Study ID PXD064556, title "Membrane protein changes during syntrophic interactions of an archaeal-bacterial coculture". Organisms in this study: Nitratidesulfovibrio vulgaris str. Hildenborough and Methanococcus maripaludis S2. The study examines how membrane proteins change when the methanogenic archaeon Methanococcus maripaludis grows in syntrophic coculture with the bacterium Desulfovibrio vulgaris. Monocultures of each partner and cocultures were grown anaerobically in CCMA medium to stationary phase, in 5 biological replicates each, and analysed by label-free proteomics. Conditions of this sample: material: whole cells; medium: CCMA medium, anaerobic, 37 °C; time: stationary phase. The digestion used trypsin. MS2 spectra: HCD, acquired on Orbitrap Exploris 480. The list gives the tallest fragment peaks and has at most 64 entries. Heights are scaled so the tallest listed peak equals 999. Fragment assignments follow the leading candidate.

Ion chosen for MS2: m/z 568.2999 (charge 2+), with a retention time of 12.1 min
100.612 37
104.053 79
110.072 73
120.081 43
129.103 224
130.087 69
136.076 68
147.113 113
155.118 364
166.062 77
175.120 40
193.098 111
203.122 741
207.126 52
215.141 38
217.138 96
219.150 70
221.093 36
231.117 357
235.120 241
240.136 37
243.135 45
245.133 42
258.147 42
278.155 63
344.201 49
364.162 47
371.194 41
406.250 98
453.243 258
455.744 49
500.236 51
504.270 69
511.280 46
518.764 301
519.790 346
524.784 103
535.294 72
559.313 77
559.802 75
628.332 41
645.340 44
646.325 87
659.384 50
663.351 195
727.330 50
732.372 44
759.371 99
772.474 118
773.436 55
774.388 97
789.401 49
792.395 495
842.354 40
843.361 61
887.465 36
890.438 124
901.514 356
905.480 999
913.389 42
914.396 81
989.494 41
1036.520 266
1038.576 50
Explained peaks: [(147.113, "y1"), (278.155, "y2"), (406.250, "y3"), (535.294, "y4"), (663.351, "y5"), (792.395, "y6"), (905.480, "y7"), (453.243, "y7^2"), (1036.520, "y8"), (518.764, "y8^2"), (231.117, "b2"), (344.201, "b3"), (129.103, "y1-H2O"), (130.087, "y1-NH3"), (645.340, "y5-H2O"), (646.325, "y5-NH3"), (774.388, "y6-H2O"), (887.465, "y7-H2O"), (203.122, "a2"), (215.141, "internal-LE-CO"), (217.138, "internal-ML-CO"), (240.136, "internal-EK-H2O"), (243.135, "internal-LE"), (245.133, "internal-ML"), (258.147, "internal-EK"), (371.194, "internal-LEQ"), (500.236, "internal-LEQE"), (104.053, "imm(M)")]
Proposed sequence: VMLEQEKMK
Assignment confidence: confident
Elemental formula: C48H86N12O15S2; Monoisotopic mass: 1134.5777 Da; Mass error: +6.6 ppm; Share of listed intensity explained: 60%; Bonds covered: 8 of 8; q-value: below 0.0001; Protein's organism: Nitratidesulfovibrio vulgaris; Measured neutral mass: 1134.585 Da